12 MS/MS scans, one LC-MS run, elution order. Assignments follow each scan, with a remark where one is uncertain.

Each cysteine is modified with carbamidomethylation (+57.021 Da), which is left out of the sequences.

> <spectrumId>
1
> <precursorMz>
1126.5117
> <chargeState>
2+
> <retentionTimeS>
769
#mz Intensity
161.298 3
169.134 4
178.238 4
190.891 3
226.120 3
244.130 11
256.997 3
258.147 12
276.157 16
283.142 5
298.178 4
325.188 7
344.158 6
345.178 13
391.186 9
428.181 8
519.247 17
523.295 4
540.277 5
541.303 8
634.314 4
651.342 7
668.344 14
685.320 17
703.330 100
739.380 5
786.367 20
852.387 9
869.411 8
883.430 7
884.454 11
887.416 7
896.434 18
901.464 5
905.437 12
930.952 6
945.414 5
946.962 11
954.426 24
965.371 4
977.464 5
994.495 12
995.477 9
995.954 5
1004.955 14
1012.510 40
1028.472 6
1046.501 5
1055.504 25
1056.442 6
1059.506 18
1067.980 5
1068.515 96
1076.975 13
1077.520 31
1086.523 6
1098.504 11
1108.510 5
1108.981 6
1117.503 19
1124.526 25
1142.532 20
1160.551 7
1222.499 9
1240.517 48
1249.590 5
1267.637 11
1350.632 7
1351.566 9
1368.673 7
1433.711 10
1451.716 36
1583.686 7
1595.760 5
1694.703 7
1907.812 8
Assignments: 276.157 is y2+ +EK, 391.186 is y3+ +D, 519.247 is y5+ +GA, 703.330 is y7+ +PS, 1056.442 is y10+ +ATT(ph), 1240.517 is y12+ +PS, 1583.686 is y15+ +SQQ, 954.426 is y18++ +PVQ, 1004.955 is y19++ +T, 244.130 is b2+ +DK, 345.178 is b3+ +T, 541.303 is b5+ +PV, 884.454 is b8+ +QSQ, 1012.510 is b9+ +Q, 1267.637 is b12+ +PSA, 634.314 is b12++, 1368.673 is b13+ +T, 258.147 is y2-H2O+, 685.320 is y7-H2O+, 786.367 is y8-H3PO4+, 887.416 is y9-H3PO4+, 1142.532 is y12-H3PO4+, 1222.499 is y12-H2O+, 1351.566 is y13-NH3+, 1694.703 is y16-NH3+, 905.437 is y18-H3PO4++, 945.414 is y18-H2O++, 995.954 is y19-H2O++, 226.120 is b2-H2O+, 523.295 is b5-H2O+, 651.342 is b6-H2O+, 739.380 is b7-NH3+, 994.495 is b9-H2O+, 995.477 is b9-NH3+, 1451.716 is b14-H3PO4+, 1077.520 is precursor-H3PO4++, 1117.503 is precursor-H2O++, 298.178 is int(TPV), 325.188 is int(PVQ), 344.158 is int(QSQ), 428.181 is int(PSGAD), 540.277 is int(PVQSQ), 668.344 is int(PVQSQQ)
Best hit: DKTPVQSQQPSATT(ph)PSGADEK
Posterior probability: 0.98

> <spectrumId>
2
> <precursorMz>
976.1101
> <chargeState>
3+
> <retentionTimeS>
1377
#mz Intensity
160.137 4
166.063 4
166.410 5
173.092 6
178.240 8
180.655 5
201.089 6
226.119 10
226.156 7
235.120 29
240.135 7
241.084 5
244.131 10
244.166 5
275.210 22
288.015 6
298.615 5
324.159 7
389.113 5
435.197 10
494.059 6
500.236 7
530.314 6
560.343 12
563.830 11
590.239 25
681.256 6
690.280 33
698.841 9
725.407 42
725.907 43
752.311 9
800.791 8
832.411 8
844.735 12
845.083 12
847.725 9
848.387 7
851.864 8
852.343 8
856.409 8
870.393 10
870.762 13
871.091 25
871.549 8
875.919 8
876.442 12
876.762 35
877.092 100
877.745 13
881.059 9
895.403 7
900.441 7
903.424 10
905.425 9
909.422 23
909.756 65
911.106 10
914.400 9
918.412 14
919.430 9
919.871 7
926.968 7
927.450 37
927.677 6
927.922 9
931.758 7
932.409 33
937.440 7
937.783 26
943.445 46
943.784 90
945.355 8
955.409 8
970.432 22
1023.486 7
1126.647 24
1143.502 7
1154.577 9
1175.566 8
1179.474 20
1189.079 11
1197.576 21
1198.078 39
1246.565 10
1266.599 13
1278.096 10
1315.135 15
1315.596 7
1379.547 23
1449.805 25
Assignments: 275.210 is y2+ +KK, 560.343 is y5+ +GLD, 1126.647 is y11+, 563.830 is y11++, 1449.805 is y14+ +PPE, 725.407 is y14++, 1023.486 is y19++, 1246.565 is y23++, 909.422 is y25+++ +PH, 201.089 is b2+ +AE, 435.197 is b4+ +PH, 1197.576 is y23-H3PO4++, 1379.547 is b13-H3PO4+, 690.280 is b13-H3PO4++, 851.864 is b16-H3PO4++, 173.092 is a2+, 943.445 is precursor-H3PO4+++, 970.432 is precursor-NH3+++, 324.159 is int(PPE), 681.256 is int(PHSEDD), 725.907 is y14++ iso1, 909.756 is y25+++ iso1, 943.784 is precursor-H3PO4+++ iso1, 1198.078 is y23-H3PO4++ iso1
Best hit: AEPHSEDDSRDAS(ph)PPEPASPTIGLDKK
Posterior probability: 0.65
Close rivals: AEPHS(ph)EDDSRDASPPEPASPTIGLDKK [0.15]; AEPHSEDDS(ph)RDASPPEPASPTIGLDKK [0.05]

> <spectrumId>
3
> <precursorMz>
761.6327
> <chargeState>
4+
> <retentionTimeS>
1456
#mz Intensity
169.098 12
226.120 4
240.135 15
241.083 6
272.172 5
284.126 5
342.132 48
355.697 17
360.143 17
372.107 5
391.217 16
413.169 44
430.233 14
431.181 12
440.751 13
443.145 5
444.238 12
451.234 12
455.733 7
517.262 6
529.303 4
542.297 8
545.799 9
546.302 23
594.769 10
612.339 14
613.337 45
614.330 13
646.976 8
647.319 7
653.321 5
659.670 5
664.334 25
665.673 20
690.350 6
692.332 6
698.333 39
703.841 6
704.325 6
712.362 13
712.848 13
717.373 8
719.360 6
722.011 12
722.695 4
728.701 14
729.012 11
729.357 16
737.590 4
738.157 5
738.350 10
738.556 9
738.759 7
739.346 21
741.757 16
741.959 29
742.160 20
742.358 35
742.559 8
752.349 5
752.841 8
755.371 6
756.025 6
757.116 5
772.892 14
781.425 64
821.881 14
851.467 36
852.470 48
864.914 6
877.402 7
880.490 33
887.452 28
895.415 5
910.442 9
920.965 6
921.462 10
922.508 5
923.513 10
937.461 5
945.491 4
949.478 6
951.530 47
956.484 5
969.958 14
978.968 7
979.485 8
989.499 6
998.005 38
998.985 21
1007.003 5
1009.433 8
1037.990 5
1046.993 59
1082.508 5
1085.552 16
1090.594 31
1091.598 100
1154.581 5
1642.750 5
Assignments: 430.233 is y4+, 517.262 is y5+ +S, 719.360 is y7+ +TT, 887.452 is y9+ +PA, 1085.552 is y11+ +PT, 1642.750 is y16+, 821.881 is y16++, 969.958 is y19++ +PAQ, 646.976 is y19+++, 1046.993 is y21++ +PG, 698.333 is y21+++, 1082.508 is y22++ +A, 722.011 is y22+++, 542.297 is b6+, 613.337 is b7+ +A, 355.697 is b8++ +P, 781.425 is b9+ +A, 391.217 is b9++, 880.490 is b10+ +V, 440.751 is b10++, 951.530 is b11+ +A, 1154.581 is y12-H3PO4+, 772.892 is y16-H3PO4++, 877.402 is y17-NH3++, 920.965 is y19-H3PO4++, 949.478 is y20-H3PO4++, 998.005 is y21-H3PO4++, 1037.990 is y21-H2O++, 226.120 is int(APG), 240.135 is int(AAP), 284.126 is int(PGE), 451.234 is int(PGPAQ), 921.462 is y19-H3PO4++ iso1
Best hit: KAEAAAAPAVAPGPAQPGHVS(ph)PTPATTSPGEK
Posterior probability: 0.90

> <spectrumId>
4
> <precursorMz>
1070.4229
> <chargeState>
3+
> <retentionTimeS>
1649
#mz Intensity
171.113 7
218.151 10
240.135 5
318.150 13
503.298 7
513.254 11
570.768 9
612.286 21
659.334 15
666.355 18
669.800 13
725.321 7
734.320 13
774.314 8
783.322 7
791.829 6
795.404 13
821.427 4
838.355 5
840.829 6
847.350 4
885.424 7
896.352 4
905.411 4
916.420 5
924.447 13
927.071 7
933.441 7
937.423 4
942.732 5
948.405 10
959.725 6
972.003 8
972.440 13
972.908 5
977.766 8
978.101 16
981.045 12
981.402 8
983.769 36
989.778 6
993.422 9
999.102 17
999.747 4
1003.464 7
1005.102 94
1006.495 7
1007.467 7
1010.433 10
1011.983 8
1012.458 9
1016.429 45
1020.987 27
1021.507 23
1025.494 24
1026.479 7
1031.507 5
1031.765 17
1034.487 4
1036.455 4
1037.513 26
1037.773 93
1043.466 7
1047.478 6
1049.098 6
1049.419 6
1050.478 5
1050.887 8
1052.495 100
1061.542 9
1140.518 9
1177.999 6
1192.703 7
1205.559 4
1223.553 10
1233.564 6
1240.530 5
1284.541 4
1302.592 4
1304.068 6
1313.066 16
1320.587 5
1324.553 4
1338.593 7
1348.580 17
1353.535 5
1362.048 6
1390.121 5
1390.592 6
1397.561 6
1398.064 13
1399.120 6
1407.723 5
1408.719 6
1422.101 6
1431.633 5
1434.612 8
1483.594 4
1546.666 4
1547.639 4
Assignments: 218.151 is y2+ +AK, 503.298 is y4+ +RE, 666.355 is y5+ +Y, 795.404 is y6+ +E, 924.447 is y7+ +E, 1025.494 is y8+ +T, 513.254 is y8++, 1140.518 is y9+ +D, 570.768 is y9++, 783.322 is y12++ +EDT(ph), 840.829 is y13++ +D, 171.113 is b2+ +GL, 318.150 is b3+ +M(ox), 659.334 is b7+, 885.424 is b9+ +PE, 1233.564 is b12+ +GQY, 1007.467 is y8-H2O+, 1223.553 is y10-H3PO4+, 612.286 is y10-H3PO4++, 1338.593 is y11-H3PO4+, 669.800 is y11-H3PO4++, 734.320 is y12-H3PO4++, 774.314 is y12-H2O++, 791.829 is y13-H3PO4++, 896.352 is y14-H2O++, 1362.048 is y23-H3PO4++, 1397.561 is y24-H3PO4++, 821.427 is b9-CH4SO+, 1052.495 is b11-H2O+, 1302.592 is b13-H3PO4+, 1431.633 is b14-H3PO4+, 1546.666 is b15-H3PO4+, 838.355 is b16-H3PO4++, 1037.773 is precursor-H3PO4+++, 1398.064 is y24-H3PO4++ iso1
Best hit: GLM(ox)AGGRPEGQYS(ph)EDEDT(ph)DTEEYREAK
Posterior probability: 0.99

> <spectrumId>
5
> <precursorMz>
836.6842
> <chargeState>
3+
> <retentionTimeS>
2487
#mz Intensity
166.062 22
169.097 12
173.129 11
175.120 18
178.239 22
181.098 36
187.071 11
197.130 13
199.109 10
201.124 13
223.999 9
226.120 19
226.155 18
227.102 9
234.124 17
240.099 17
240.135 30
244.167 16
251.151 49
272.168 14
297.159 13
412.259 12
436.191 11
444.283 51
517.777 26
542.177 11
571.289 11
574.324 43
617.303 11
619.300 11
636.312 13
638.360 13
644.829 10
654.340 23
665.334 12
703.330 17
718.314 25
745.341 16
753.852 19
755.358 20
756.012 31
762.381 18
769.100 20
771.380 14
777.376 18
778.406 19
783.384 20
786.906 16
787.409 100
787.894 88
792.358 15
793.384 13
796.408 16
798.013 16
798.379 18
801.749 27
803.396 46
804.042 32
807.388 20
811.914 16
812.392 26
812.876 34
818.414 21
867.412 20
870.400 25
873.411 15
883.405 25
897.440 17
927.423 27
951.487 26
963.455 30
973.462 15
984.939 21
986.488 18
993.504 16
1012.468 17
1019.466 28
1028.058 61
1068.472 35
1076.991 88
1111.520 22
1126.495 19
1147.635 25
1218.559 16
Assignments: 444.283 is y4+, 1147.635 is y10+, 574.324 is y10++, 654.340 is y11++ +C, 755.358 is y13++ +SD, 812.876 is y14++ +D, 870.400 is y15++ +D, 927.423 is y16++ +N, 984.939 is y17++ +D, 703.330 is y12-NH3++, 240.135 is b3-H3PO4+
Best hit: GS(ph)LDSDNDDSDCPYSEKVPSIK
Posterior probability: 0.50
Close rivals: GSLDS(ph)DNDDSDCPYSEKVPSIK [0.40]

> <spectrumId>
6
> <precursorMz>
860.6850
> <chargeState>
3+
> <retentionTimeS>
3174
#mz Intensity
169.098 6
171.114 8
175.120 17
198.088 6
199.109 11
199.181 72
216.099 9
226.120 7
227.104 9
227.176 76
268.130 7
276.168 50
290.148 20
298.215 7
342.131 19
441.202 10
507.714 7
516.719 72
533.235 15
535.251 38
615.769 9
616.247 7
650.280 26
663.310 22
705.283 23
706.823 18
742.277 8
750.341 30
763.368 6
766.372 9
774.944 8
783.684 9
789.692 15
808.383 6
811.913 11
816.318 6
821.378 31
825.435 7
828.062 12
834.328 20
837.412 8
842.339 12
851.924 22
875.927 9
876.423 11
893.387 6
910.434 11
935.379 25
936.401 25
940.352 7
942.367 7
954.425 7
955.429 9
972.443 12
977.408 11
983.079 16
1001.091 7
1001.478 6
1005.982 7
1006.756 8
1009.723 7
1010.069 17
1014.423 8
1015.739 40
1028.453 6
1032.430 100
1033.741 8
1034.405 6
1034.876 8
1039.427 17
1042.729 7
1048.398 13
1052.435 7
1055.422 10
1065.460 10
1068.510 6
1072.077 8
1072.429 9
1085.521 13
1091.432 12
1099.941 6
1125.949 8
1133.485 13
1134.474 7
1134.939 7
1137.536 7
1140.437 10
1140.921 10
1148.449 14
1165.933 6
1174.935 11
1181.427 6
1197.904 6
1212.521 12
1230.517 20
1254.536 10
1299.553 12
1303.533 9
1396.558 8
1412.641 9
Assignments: 175.120 is y1+ +R, 290.148 is y2+ +D, 533.235 is y4+ +QD, 705.283 is y6+ +GD, 834.328 is y7+ +E, 935.379 is y8+ +T, 1032.430 is y9+ +P, 516.719 is y9++, 1133.485 is y10+ +T, 615.769 is y11++ +P, 216.099 is b2+ +QS, 816.318 is y7-H2O+, 1014.423 is y9-H2O+, 507.714 is y9-H2O++, 1212.521 is y11-H2O+, 1299.553 is y12-H3PO4+, 650.280 is y12-H3PO4++, 1412.641 is y13-H3PO4+, 706.823 is y13-H3PO4++, 763.368 is y14-H3PO4++, 875.927 is y16-H3PO4++, 198.088 is b2-H2O+, 972.443 is b9-H3PO4+, 876.423 is y16-H3PO4++ iso1
Best hit: QSYGES(ph)PQLLS(ph)PTPTEGDQDDR
Posterior probability: 0.95
Close rivals: QS(ph)YGESPQLLS(ph)PTPTEGDQDDR [0.05]

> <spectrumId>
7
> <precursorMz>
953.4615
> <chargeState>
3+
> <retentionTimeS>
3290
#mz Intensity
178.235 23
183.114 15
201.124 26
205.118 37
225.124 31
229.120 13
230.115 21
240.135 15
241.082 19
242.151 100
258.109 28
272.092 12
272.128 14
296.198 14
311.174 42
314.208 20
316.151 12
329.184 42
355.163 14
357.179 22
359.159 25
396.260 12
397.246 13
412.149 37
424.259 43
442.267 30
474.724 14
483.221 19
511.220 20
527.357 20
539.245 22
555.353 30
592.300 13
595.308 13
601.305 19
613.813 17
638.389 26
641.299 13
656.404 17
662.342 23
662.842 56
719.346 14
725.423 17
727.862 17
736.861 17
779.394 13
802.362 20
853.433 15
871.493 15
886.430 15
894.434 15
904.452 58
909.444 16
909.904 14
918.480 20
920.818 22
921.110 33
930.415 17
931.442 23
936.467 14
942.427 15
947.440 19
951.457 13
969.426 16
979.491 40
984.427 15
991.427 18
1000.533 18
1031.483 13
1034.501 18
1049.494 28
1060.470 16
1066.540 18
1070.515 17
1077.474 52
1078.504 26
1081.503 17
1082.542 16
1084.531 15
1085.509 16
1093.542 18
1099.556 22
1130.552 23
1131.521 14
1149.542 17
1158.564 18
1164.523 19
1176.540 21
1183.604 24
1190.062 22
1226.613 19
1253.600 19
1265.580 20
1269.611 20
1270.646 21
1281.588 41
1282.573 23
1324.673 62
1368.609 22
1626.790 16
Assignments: 205.118 is y2+ +VS, 1281.588 is y11+, 641.299 is y11++, 1368.609 is y12+ +S, 1265.580 is y23++, 242.151 is b2+ +LQ, 329.184 is b3+ +S, 442.267 is b4+ +L, 555.353 is b5+ +L, 656.404 is b6+ +T, 871.493 is b8+ +SQ, 1000.533 is b9+ +E, 316.151 is y3-H2O+, 225.124 is b2-NH3+, 311.174 is b3-H2O+, 424.259 is b4-H2O+, 638.389 is b6-H2O+, 725.423 is b7-H2O+, 1183.604 is b11-H2O+, 1270.646 is b12-H2O+, 1099.556 is b21-H3PO4++, 1190.062 is b22-H2O++, 527.357 is a5+, 296.198 is int(SLL-H2O), 314.208 is int(SLL), 357.179 is int(QEV), 359.159 is int(TQE)
Best hit: LQSLLTSQENSSTTSPARNS(ph)LTQEVS
Posterior probability: 0.70
Close rivals: LQSLLTSQENSSTTSPARNSLT(ph)QEVS [0.20]

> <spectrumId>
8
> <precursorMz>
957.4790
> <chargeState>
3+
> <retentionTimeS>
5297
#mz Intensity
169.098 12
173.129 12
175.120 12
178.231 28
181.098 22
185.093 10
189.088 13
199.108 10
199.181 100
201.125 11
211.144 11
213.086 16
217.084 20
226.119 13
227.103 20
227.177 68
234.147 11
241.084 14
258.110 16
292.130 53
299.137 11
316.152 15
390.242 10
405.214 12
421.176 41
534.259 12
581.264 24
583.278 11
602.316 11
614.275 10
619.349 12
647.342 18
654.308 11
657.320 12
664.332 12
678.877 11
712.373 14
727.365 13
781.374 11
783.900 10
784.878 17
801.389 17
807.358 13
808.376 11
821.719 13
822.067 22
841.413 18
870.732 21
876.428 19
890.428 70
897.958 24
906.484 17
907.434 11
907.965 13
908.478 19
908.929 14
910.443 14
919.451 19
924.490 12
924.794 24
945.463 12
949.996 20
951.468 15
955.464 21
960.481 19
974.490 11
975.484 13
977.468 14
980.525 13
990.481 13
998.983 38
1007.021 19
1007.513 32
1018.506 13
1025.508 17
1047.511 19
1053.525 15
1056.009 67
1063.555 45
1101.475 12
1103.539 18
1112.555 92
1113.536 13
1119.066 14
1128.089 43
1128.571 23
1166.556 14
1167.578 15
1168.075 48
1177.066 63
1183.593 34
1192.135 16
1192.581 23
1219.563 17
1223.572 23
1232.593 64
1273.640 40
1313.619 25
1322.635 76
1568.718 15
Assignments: 234.147 is y2+ +SK, 664.332 is y6+, 890.428 is y8+ +PE, 614.275 is y10++ +RT(ph), 727.365 is y12++ +IL, 1568.718 is y13+ +D, 784.878 is y13++, 841.413 is y14++ +I, 897.958 is y15++ +I, 955.464 is y16++ +D, 998.983 is y17++ +S, 1056.009 is y18++ +N, 1112.555 is y19++ +L, 1177.066 is y20++ +E, 1322.635 is y22++ +YQ, 227.177 is b2+ +II, 390.242 is b3+ +Y, 647.342 is b5+ +QE, 906.484 is y16-H3PO4++, 949.996 is y17-H3PO4++, 990.481 is y17-NH3++, 1007.021 is y18-H3PO4++, 1047.511 is y18-NH3++, 1063.555 is y19-H3PO4++, 1103.539 is y19-H2O++, 1128.089 is y20-H3PO4++, 1168.075 is y20-H2O++, 1192.135 is y21-H3PO4++, 1232.593 is y21-NH3++, 1273.640 is y22-H3PO4++, 1313.619 is y22-H2O++, 199.181 is a2+, 619.349 is a5+, 951.468 is precursor-H2O+++, 189.088 is int(TS), 199.108 is int(PE-CO), 227.103 is int(PE), 258.110 is int(QE), 292.130 is int(YQ), 316.152 is int(SDI), 405.214 is int(IYQ), 421.176 is int(YQE), 534.259 is int(IYQE), 1007.513 is y18-H3PO4++ iso1
Best hit: IIYQELNSDIIDILRT(ph)PENTSQSK
Posterior probability: 0.90

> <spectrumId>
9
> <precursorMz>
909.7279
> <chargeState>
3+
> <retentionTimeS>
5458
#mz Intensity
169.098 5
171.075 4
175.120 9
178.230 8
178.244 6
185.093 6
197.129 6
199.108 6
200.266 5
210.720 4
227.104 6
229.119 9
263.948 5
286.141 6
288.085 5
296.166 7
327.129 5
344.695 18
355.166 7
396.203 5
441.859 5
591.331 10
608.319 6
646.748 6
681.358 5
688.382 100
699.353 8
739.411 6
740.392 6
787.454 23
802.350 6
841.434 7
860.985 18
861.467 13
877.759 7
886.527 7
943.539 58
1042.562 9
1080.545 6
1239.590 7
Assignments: 175.120 is y1+ +R, 591.331 is y5+, 296.166 is y5++, 688.382 is y6+ +P, 344.695 is y6++, 787.454 is y7+ +V, 886.527 is y8+ +V, 943.539 is y9+ +G, 197.129 is int(VP), 229.119 is int(DI), 286.141 is int(DGI), 288.085 is int(DDG)
Best hit: IS(ph)DSDIS(ph)DYEVDDGIGVVPPVGYR
Posterior probability: 0.25
Close rivals: ISDS(ph)DIS(ph)DYEVDDGIGVVPPVGYR [0.25]; IS(ph)DS(ph)DISDYEVDDGIGVVPPVGYR [0.20]; ISDS(ph)DISDY(ph)EVDDGIGVVPPVGYR [0.05]

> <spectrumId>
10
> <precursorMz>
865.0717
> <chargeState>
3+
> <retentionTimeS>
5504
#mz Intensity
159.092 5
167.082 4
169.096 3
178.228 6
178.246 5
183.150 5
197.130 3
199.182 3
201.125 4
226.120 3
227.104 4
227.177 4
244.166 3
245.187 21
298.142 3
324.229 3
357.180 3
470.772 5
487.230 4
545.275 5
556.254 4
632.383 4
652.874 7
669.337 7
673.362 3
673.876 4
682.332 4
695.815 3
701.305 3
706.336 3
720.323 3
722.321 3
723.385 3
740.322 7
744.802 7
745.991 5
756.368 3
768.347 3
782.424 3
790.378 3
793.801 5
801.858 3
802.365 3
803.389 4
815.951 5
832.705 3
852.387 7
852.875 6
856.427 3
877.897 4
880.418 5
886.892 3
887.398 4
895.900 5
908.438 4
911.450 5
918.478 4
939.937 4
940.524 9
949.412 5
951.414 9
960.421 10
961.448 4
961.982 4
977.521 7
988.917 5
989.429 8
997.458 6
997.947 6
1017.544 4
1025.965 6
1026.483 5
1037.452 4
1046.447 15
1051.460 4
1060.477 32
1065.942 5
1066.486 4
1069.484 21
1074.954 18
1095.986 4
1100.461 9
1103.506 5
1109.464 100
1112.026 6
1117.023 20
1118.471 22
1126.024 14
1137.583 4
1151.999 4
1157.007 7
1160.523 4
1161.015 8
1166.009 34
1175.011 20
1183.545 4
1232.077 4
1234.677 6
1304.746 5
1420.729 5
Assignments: 245.187 is y2+ +LL, 487.230 is b4+, 720.323 is b12++, 801.858 is b13++ +Y, 852.387 is b14++ +T, 895.900 is b15++ +S, 960.421 is b16++ +E, 988.917 is b17++ +G, 1046.447 is b18++ +D, 1074.954 is b19++ +G, 1118.471 is b20++ +S, 1175.011 is b21++ +L, 227.177 is y2-H2O+, 556.254 is b5-H3PO4+, 669.337 is b6-H3PO4+, 782.424 is b7-H3PO4+, 949.412 is b8-H2O+, 1037.452 is b9-NH3+, 803.389 is b14-H3PO4++, 886.892 is b15-H2O++, 887.398 is b15-NH3++, 951.414 is b16-H2O++, 939.937 is b17-H3PO4++, 997.458 is b18-H3PO4++, 1025.965 is b19-H3PO4++, 1065.942 is b19-H2O++, 1069.484 is b20-H3PO4++, 1109.464 is b20-H2O++, 1126.024 is b21-H3PO4++, 1166.009 is b21-H2O++, 201.125 is int(LS), 802.365 is b13++ iso1
Best hit: SRQDS(ph)ILSSFTHYTSEGDGSLLL
Posterior probability: 0.85
Close rivals: SRQDSILS(ph)SFTHYTSEGDGSLLL [0.05]

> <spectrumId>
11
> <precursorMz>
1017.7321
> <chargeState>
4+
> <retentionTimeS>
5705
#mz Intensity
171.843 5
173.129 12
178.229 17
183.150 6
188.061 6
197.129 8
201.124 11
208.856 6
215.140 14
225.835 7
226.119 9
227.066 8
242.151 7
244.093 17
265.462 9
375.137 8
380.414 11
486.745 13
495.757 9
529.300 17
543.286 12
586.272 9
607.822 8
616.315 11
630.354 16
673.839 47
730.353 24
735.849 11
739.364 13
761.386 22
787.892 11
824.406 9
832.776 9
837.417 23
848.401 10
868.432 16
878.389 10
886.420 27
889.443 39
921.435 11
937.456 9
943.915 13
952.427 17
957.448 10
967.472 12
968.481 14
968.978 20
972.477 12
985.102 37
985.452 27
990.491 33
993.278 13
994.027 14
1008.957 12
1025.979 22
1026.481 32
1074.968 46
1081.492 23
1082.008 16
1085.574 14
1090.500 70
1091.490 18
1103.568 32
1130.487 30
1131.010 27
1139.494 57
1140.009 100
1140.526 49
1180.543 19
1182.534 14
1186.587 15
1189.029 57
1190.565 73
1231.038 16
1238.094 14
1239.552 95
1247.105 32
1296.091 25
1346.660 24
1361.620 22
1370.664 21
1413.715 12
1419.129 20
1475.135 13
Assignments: 735.849 is y12++, 886.420 is y15++ +VSD, 943.915 is y16++ +D, 1074.968 is y18++ +DF, 1139.494 is y19++ +E, 1189.029 is y20++ +V, 1239.552 is y21++ +T, 1296.091 is y22++ +L, 1361.620 is y23++ +M, 1419.129 is y24++ +D, 1180.543 is y30+++, 529.300 is b5+, 630.354 is b6+ +T, 761.386 is b7+ +M, 889.443 is b8+ +Q, 990.491 is b9+ +T, 495.757 is b9++, 1103.568 is b10+ +L, 616.315 is b11++ +Q, 1346.660 is b12+ +D, 673.839 is b12++, 739.364 is b13++ +M, 787.892 is y14-H3PO4++, 968.481 is y17-H3PO4++, 1008.957 is y17-NH3++, 1025.979 is y18-H3PO4++, 1090.500 is y19-H3PO4++, 1130.487 is y19-H2O++, 1190.565 is y21-H3PO4++, 1231.038 is y21-NH3++, 1247.105 is y22-H3PO4++, 972.477 is b9-H2O+, 486.745 is b9-H2O++, 1085.574 is b10-H2O+, 543.286 is b10-H2O++, 607.822 is b11-NH3++, 730.353 is b13-H2O++, 837.417 is b15-H2O++, 1140.526 is b20-NH3++, 173.129 is int(TV-CO), 197.129 is int(TL-H2O), 201.124 is int(TV), 215.140 is int(TL), 242.151 is int(LQ), 244.093 is int(QD), 375.137 is int(QDM), 968.978 is y17-H3PO4++ iso1, 1026.481 is y18-H3PO4++ iso1
Best hit: KTLDATMQTLQDMLTVEDFDVSDAFQHSRSTES(ph)IK
Posterior probability: 0.40
Close rivals: KTLDATMQTLQDMLTVEDFDVSDAFQHSRS(ph)TESIK [0.20]; KTLDATMQTLQDMLTVEDFDVSDAFQHS(ph)RSTESIK [0.20]; KTLDATMQTLQDMLTVEDFDVSDAFQHSRST(ph)ESIK [0.15]

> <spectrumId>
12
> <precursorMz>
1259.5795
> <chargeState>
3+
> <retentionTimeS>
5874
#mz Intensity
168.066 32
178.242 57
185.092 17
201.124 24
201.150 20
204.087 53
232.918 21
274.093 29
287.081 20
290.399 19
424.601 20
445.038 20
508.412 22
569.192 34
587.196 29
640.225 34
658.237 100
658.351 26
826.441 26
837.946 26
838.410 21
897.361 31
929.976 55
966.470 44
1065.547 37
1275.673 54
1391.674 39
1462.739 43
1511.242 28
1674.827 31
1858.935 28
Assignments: 966.470 is y8+, 1065.547 is y9+ +V, 1275.673 is y11+ +PL, 1674.827 is y15+, 837.946 is y15++, 1858.935 is y17+ +PS, 929.976 is y17++, 1391.674 is y26++, 1462.739 is y28++ +AA, 1511.242 is y29++ +P, 587.196 is b6-H3PO4+, 658.237 is b7-H3PO4+, 897.361 is b10-H3PO4+, 185.092 is int(PS)
Best hit: S(ph)DSDEAAPAAPSPPPS(ph)PLAPSPSTNPLVDVELESFK
Posterior probability: 0.35
Close rivals: S(ph)DSDEAAPAAPS(ph)PPPSPLAPSPSTNPLVDVELESFK [0.25]; SDS(ph)DEAAPAAPSPPPS(ph)PLAPSPSTNPLVDVELESFK [0.20]; SDS(ph)DEAAPAAPS(ph)PPPSPLAPSPSTNPLVDVELESFK [0.10]

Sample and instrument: The analysed material came from Mus musculus. Sample details: strain: C57; material: sensorimotor cortex homogenate; treatment: alpha-synuclein preformed fibrils; time: 3 months post-injection; extract: phosphopeptide enrichment (PolyMAC). Enzyme used for proteolysis: trypsin. Which instrument and fragmentation? Orbitrap Fusion Lumos and HCD.